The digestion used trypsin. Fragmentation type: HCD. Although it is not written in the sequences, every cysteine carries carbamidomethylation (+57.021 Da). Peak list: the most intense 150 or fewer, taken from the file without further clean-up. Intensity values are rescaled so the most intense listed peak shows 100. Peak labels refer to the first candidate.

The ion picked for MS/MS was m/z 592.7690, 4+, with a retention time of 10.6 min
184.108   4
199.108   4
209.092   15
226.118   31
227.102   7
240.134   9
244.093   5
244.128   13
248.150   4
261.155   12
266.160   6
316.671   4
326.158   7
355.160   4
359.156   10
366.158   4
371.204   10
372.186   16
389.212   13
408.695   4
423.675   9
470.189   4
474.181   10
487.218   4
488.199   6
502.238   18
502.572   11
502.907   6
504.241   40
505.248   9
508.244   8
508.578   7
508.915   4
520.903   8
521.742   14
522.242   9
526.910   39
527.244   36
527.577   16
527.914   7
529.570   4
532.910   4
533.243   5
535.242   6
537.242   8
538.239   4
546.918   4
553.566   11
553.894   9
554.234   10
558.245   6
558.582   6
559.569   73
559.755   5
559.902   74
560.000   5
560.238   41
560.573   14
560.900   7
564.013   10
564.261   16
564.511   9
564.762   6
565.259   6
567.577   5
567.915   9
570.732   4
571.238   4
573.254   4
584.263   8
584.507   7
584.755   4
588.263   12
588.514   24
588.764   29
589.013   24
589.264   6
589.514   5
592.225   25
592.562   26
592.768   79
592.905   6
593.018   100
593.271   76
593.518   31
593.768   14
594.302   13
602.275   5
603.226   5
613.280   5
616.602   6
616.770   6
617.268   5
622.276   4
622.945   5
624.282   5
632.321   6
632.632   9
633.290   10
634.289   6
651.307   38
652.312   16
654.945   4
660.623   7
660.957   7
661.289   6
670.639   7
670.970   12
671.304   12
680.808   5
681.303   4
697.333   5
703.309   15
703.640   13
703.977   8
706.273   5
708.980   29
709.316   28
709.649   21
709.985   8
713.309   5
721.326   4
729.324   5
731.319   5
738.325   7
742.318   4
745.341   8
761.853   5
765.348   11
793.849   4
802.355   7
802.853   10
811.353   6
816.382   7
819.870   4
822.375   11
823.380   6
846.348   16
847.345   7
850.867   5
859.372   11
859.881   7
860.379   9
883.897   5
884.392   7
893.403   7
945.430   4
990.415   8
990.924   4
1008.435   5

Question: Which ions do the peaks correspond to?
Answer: 593.018 precursor 4+ iso1; 592.768 precursor 4+; 593.271 precursor 4+ iso2; 504.241 y(4); 651.307 y(5); 226.118 b(2)-H2O; 593.518 precursor 4+ iso3; 588.764 precursor-NH3 4+ iso1; 708.980 y(18) 3+; 709.316 y(18) 3+ iso1; 588.514 precursor-NH3 4+; 589.013 precursor-NH3 4+ iso2; 709.649 y(18) 3+ iso2; 372.186 y(3)-NH3; 564.261 y(19) 4+ iso1; 846.348 b(7); 652.312 y(5) iso1; 703.309 b(18) 3+; 244.128 b(2); 389.212 y(3); 703.640 b(18) 3+ iso1; 671.304 y(17) 3+ iso2; 588.263 precursor-H2O 4+; 261.155 y(2); 670.970 y(17) 3+ iso1; 822.375 y(7); 765.348 y(6); 859.372 b(15) 2+; 564.013 y(19) 4+; 359.156 b(3); 802.853 b(14) 2+ iso1; 371.204 y(3)-H2O; 474.181 b(4); 633.290 y(11) 2+; 564.511 y(19) 4+ iso2; 505.248 y(4) iso1; 860.379 b(15) 2+ iso2; 423.675 b(7) 2+; 508.244 y(13) 3+; 703.977 b(18) 3+ iso2; 709.985 y(18) 3+ iso3; 990.415 b(17) 2+; 584.263 b(5)-H2O; 660.957 b(17) 3+ iso1; 859.881 b(15) 2+ iso1; 508.578 y(13) 3+ iso1; 738.325 b(12) 2+; 884.392 y(15) 2+ iso1; 227.102 b(2)-NH3; 326.158 y(5) 2+; 670.639 y(17) 3+; 660.623 b(17) 3+; 802.355 b(14) 2+; 893.403 y(8); 847.345 b(7) iso1; 589.264 precursor-NH3 4+ iso3; 661.289 b(17) 3+ iso2; 616.770 b(10) 2+; 564.762 y(19) 4+ iso3; 823.380 y(7) iso1; 535.242 b(14) 3+; 488.199 b(8) 2+; 729.324 b(12)-H2O 2+; 602.275 b(5); 559.755 y(10)-H2O 2+; 697.333 y(12) 2+; 680.808 b(11) 2+; 624.282 y(11)-H2O 2+; 731.319 b(6); 761.853 y(13) 2+; 244.093 internal DQ; 850.867 b(15)-NH3 2+; 713.309 b(6)-H2O; 883.897 y(15) 2+; 617.268 b(10) 2+ iso1; 1008.435 y(9); 793.849 b(14)-NH3 2+; 366.158 b(6) 2+; 487.218 y(4)-NH3; 622.276 b(16) 3+; 573.254 b(15) 3+; 508.915 y(13) 3+ iso2; 990.924 b(17) 2+ iso1

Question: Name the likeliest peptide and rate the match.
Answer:
1) DKDDKEDEKEKDAGNFDQNK: almost certain, 99%